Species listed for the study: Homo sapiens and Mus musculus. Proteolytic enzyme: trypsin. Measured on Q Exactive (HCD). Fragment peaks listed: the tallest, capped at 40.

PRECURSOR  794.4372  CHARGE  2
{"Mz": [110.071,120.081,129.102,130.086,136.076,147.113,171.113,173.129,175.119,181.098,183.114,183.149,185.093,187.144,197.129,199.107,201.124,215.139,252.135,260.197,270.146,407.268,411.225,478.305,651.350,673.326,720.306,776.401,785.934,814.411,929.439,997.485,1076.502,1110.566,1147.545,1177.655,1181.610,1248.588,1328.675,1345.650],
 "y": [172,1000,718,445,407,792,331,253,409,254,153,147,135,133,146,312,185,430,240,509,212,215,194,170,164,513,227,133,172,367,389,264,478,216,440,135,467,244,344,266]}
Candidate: unassigned